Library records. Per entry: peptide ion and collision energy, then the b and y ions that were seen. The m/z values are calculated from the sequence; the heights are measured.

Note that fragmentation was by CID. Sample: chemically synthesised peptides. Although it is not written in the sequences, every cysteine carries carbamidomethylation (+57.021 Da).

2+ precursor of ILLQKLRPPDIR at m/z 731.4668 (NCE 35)
moz=227.175, h=1, ion=b2
moz=288.203, h=55, ion=y2
moz=340.259, h=1, ion=b3
moz=355.252, h=1, ion=b6(2+)
moz=377.222, h=1, ion=y6(2+)
moz=403.230, h=1, ion=y3
moz=433.303, h=1, ion=b7(2+)
moz=468.318, h=1, ion=b4
moz=497.811, h=1, ion=y8(2+)
moz=500.283, h=1, ion=y4
moz=530.355, h=1, ion=b9(2+)
moz=596.413, h=1, ion=b5
moz=597.336, h=6, ion=y5
moz=618.383, h=2, ion=y10(2+)
moz=644.411, h=2, ion=b11(2+)
moz=709.497, h=14, ion=b6
moz=753.437, h=1, ion=y6
moz=865.598, h=6, ion=b7
moz=866.521, h=3, ion=y7
moz=962.651, h=1, ion=b8
moz=994.616, h=1, ion=y8
moz=1059.704, h=1, ion=b9
moz=1122.674, h=1, ion=y9
moz=1174.731, h=100, ion=b10
moz=1235.758, h=1, ion=y10
moz=1287.815, h=3, ion=b11

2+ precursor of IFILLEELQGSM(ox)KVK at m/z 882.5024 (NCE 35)
moz=246.181, h=1, ion=y2
moz=261.160, h=24, ion=b2
moz=374.244, h=67, ion=b3
moz=374.276, h=67, ion=y3
moz=397.215, h=1, ion=y7(2+)
moz=453.758, h=3, ion=y8(2+)
moz=487.328, h=49, ion=b4
moz=518.279, h=1, ion=y9(2+)
moz=521.312, h=13, ion=y4
moz=582.800, h=3, ion=y10(2+)
moz=600.412, h=26, ion=b5
moz=608.344, h=17, ion=y5
moz=639.342, h=17, ion=y11(2+)
moz=665.365, h=100, ion=y6
moz=695.884, h=40, ion=y12(2+)
moz=729.455, h=44, ion=b6
moz=752.426, h=55, ion=y13(2+)
moz=759.915, h=7, ion=b13(2+)
moz=793.424, h=51, ion=y7
moz=809.450, h=3, ion=b14(2+)
moz=825.960, h=18, ion=y14(2+)
moz=858.497, h=67, ion=b7
moz=906.508, h=55, ion=y8
moz=971.581, h=79, ion=b8
moz=1035.550, h=59, ion=y9
moz=1099.640, h=30, ion=b9
moz=1156.661, h=18, ion=b10
moz=1164.593, h=87, ion=y10
moz=1243.693, h=7, ion=b11
moz=1277.677, h=55, ion=y11
moz=1390.729, h=23, ion=b12
moz=1390.761, h=23, ion=y12
moz=1503.845, h=5, ion=y13
moz=1518.824, h=4, ion=b13
moz=1617.892, h=36, ion=b14
moz=1650.913, h=1, ion=y14

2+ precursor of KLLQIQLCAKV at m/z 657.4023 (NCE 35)
moz=242.186, h=3, ion=b2
moz=246.181, h=6, ion=y2
moz=317.218, h=3, ion=y3
moz=355.270, h=8, ion=b3
moz=359.699, h=3, ion=y6(2+)
moz=416.241, h=2, ion=y7(2+)
moz=419.281, h=1, ion=b7(2+)
moz=477.249, h=8, ion=y4
moz=480.271, h=2, ion=y8(2+)
moz=483.329, h=9, ion=b4
moz=499.297, h=3, ion=b8(2+)
moz=534.815, h=4, ion=b9(2+)
moz=536.813, h=6, ion=y9(2+)
moz=590.333, h=18, ion=y5
moz=593.355, h=7, ion=y10(2+)
moz=596.413, h=15, ion=b5
moz=598.863, h=100, ion=b10(2+)
moz=718.392, h=7, ion=y6
moz=724.472, h=4, ion=b6
moz=831.476, h=11, ion=y7
moz=837.556, h=9, ion=b7
moz=959.534, h=12, ion=y8
moz=997.586, h=13, ion=b8
moz=1068.623, h=28, ion=b9
moz=1072.618, h=14, ion=y9
moz=1185.702, h=8, ion=y10
moz=1196.718, h=2, ion=b10